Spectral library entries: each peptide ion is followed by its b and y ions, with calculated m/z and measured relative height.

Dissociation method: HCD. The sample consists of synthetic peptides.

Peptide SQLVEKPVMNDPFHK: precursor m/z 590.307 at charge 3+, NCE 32
147.113; 9 [y1]
216.098; 100 [b2]
264.650; 3 [y4(2+)]
284.172; 15 [y2]
329.182; 22 [b3]
343.198; 1 [b6(2+)]
379.185; 1 [y6(2+)]
428.250; 3 [b4]
431.240; 3 [y3]
528.293; 57 [y4]
542.766; 17 [y9(2+)]
606.813; 16 [y10(2+)]
643.320; 6 [y5]
671.335; 13 [y11(2+)]
720.869; 23 [y12(2+)]
757.363; 11 [y6]
777.411; 49 [y13(2+)]
881.509; 2 [b8]
888.403; 13 [y7]
987.472; 4 [y8]
1084.524; 65 [y9]
1212.619; 2 [y10]
1341.662; 3 [y11]

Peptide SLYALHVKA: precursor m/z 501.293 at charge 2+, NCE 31
201.123; 47 [b2]
218.150; 19 [y2]
317.218; 13 [y3]
319.703; 4 [y6(2+)]
364.187; 14 [b3]
401.235; 24 [y7(2+)]
435.224; 5 [b4]
454.277; 28 [y4]
457.777; 5 [y8(2+)]
548.308; 3 [b5]
567.361; 25 [y5]
638.398; 54 [y6]
784.435; 3 [b7]
801.462; 100 [y7]

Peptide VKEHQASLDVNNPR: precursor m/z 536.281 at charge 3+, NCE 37
175.119; 16 [y1]
228.171; 3 [b2]
250.632; 2 [y4(2+)]
272.172; 29 [y2]
311.669; 7 [b5(2+)]
347.188; 4 [b6(2+)]
386.215; 19 [y3]
390.704; 8 [b7(2+)]
494.272; 10 [b4]
500.258; 78 [y4]
504.759; 20 [b9(2+)]
557.286; 4 [y10(2+)]
599.326; 67 [y5]
622.331; 10 [b5]
625.815; 8 [y11(2+)]
693.368; 6 [b6]
714.353; 100 [y6]
754.384; 10 [y13(2+)]
780.400; 12 [b7]
827.437; 23 [y7]
914.469; 24 [y8]
985.506; 18 [y9]
1008.511; 14 [b9]
1113.565; 6 [y10]

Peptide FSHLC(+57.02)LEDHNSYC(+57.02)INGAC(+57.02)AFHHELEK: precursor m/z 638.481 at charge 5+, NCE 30
147.113; 20 [y1]
243.129; 4 [b4(2+)]
276.155; 11 [y2]
372.167; 20 [b3]
485.251; 16 [b4]
505.756; 6 [y8(2+)]
509.245; 5 [y13(3+)]
518.282; 8 [y4]
570.251; 15 [b9(2+)]
585.772; 41 [y9(2+)]
621.290; 21 [y10(2+)]
627.272; 38 [b10(2+)]
645.281; 4 [b5]
649.801; 84 [y11(2+)]
655.341; 27 [y5]
670.788; 100 [b11(2+)]
706.822; 95 [y12(2+)]
752.320; 63 [b12(2+)]
763.364; 15 [y13(2+)]
792.400; 21 [y6]
832.335; 56 [b13(2+)]
843.380; 6 [y14(2+)]
939.468; 17 [y7]
1010.505; 13 [y8]
1170.536; 8 [y9]

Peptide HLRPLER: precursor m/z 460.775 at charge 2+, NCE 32
175.119; 100 [y1]
251.150; 39 [b2]
392.245; 13 [y6(2+)]
407.251; 9 [b3]
514.298; 35 [y4]
746.431; 36 [b6]

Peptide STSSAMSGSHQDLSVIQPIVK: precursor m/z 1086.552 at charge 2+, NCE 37
147.113; 29 [y1]
189.087; 13 [b2]
246.181; 72 [y2]
359.265; 11 [y3]
434.188; 6 [b5]
456.318; 100 [y4]
565.229; 4 [b6]
584.377; 5 [y5]
645.275; 3 [b13(2+)]
697.461; 5 [y6]
796.529; 3 [y7]
883.561; 6 [y8]
933.373; 12 [b10]
1061.432; 14 [b11]
1111.672; 4 [y10]
1176.459; 22 [b12]
1239.731; 3 [y11]
1289.543; 18 [b13]
1376.575; 18 [b14]
1475.643; 18 [b15]
1588.727; 14 [b16]
1716.786; 8 [b17]

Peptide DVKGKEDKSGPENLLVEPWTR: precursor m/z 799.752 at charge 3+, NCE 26
175.119; 18 [y1]
215.103; 8 [b2]
559.299; 57 [y4]
635.817; 21 [b12(2+)]
677.362; 12 [y11(2+)]
688.341; 50 [y5]
692.839; 22 [b13(2+)]
749.381; 92 [b14(2+)]
749.388; 92 [y13(2+)]
772.384; 14 [b7]
787.410; 87 [y6]
805.923; 100 [b15(2+)]
813.436; 21 [y14(2+)]
855.457; 41 [b16(2+)]
870.949; 13 [y15(2+)]
900.479; 93 [b8]
900.494; 93 [y7]
919.978; 33 [b17(2+)]
935.471; 32 [y16(2+)]
999.518; 12 [y17(2+)]
1013.578; 15 [y8]
1028.029; 72 [y18(2+)]
1127.621; 12 [y9]

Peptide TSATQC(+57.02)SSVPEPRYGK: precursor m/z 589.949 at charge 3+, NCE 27
147.113; 4 [y1]
189.087; 23 [b2]
204.134; 1 [y2]
260.124; 6 [b3]
310.679; 6 [y5(2+)]
361.172; 5 [b4]
423.727; 64 [y7(2+)]
473.261; 5 [y8(2+)]
516.777; 2 [y9(2+)]
560.293; 9 [y10(2+)]
620.352; 27 [y5]
640.309; 31 [y11(2+)]
704.338; 21 [y12(2+)]
749.394; 4 [y6]
754.862; 41 [y13(2+)]
790.380; 60 [y14(2+)]
823.325; 5 [b8]
833.896; 16 [y15(2+)]
846.447; 100 [y7]
922.393; 3 [b9]
945.515; 4 [y8]
1032.547; 4 [y9]
1119.579; 4 [y10]
1279.610; 2 [y11]